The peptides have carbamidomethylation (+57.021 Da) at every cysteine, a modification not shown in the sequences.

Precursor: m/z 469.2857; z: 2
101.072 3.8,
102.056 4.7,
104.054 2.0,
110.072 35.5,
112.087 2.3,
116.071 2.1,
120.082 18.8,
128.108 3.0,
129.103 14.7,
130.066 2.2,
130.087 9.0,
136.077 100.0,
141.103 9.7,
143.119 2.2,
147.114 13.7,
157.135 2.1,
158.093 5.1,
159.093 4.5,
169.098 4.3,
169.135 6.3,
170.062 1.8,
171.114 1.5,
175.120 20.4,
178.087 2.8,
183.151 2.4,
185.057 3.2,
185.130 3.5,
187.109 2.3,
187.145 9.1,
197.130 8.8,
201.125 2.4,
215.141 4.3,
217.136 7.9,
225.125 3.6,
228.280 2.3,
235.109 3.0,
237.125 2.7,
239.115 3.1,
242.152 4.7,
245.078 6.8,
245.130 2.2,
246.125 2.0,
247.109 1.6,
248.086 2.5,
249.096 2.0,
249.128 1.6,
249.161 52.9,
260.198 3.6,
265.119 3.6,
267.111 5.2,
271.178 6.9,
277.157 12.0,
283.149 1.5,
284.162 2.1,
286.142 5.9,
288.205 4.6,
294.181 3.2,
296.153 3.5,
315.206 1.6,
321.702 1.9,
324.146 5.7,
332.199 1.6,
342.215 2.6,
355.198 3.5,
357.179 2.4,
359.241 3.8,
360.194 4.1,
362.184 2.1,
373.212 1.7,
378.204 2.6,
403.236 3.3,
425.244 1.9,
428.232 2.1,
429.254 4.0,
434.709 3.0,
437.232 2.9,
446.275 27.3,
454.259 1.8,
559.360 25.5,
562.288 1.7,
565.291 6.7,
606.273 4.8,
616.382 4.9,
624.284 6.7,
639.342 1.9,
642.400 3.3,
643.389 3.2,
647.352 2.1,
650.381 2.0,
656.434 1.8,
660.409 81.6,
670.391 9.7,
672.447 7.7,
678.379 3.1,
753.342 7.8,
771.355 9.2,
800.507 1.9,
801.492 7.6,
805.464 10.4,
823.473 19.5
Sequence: LYTLSALR selected as M+1 90%
Elemental formula: C43H73N11O12
Calculated monoisotopic mass: 935.5440 Da
Intensity explained: 56%
Backbone bonds with an ion: 7 of 7
Residues the ladder does not order: none
Peak labels:
* 112.087 = imm. R-NH3
* 136.077 = imm. Y
* 157.135 = internal AL-CO
* 158.093 = y1-NH3
* 175.120 = y1
* 185.130 = internal AL
* 187.145 = internal TL-CO
* 197.130 = internal TL-H2O
* 201.125 = internal LS
* 215.141 = internal TL
* 237.125 = internal YT-CO
* 247.109 = internal YT-H2O
* 249.161 = a2
* 265.119 = internal YT
* 271.178 = y2-NH3
* 277.157 = b2
* 288.205 = y2
* 321.702 = y6-H2O^2
* 342.215 = y3-NH3
* 359.241 = y3
* 360.194 = b3-H2O
* 373.212 = internal TLSA
* 378.204 = b3
* 403.236 = y7-H2O^2
* 446.275 = y4
* 559.360 = y5
* 642.400 = y6-H2O
* 660.409 = y6
* 805.464 = y7-H2O
* 823.473 = y7

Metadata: The specimen is from Bombyx mori. Sample conditions: material: whole animal; time: egg, freshly laid (white); stage: egg. Digestion was done with trypsin. MS2 spectra: HCD, acquired on Orbitrap Exploris 480.